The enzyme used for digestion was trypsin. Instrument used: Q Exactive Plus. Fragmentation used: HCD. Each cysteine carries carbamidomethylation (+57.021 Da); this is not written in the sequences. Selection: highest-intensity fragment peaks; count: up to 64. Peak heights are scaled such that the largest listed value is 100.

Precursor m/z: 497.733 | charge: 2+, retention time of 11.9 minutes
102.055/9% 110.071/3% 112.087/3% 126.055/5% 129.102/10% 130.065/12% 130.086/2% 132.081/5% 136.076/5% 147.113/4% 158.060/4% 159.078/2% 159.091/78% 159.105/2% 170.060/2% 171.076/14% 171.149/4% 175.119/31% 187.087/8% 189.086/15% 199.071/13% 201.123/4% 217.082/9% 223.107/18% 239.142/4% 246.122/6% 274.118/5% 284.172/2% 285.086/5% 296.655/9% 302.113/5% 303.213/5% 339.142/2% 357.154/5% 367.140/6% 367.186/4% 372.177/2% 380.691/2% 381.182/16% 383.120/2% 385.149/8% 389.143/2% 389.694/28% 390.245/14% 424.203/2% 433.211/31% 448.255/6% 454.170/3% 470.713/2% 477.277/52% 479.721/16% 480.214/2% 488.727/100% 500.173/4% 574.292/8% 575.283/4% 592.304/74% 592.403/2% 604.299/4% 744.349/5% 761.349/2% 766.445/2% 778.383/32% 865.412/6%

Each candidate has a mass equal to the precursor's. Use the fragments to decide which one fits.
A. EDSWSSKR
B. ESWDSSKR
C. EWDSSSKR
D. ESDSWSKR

Option B. Count of matched b and y ions: 7 for A, 12 for B, 7 for C and 8 for D.

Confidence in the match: 0.99
Assigned peaks: 175.119 [y1+]; 303.213 [y2+]; 390.245 [y3+]; 477.277 [y4+]; 239.142 [y4++]; 592.304 [y5+]; 296.655 [y5++]; 778.383 [y6+]; 389.694 [y6++]; 865.412 [y7+]; 433.211 [y7++]; 217.082 [b2+]; 574.292 [y5-H2O+]; 575.283 [y5-NH3+]; 761.349 [y6-NH3+]; 380.691 [y6-H2O++]; 381.182 [y6-NH3++]; 424.203 [y7-H2O++]; 199.071 [b2-H2O+]; 385.149 [b3-H2O+]; 500.173 [b4-H2O+]; 102.055 [a1+]; 189.086 [a2+]; 488.727 [prec-H2O++]; 246.122 [internal SW-CO]; 274.118 [internal SW]; 302.113 [internal WD]; 389.143 [internal SWD]; 112.087 [Imm-R-NH3]; 159.091 [Imm-W]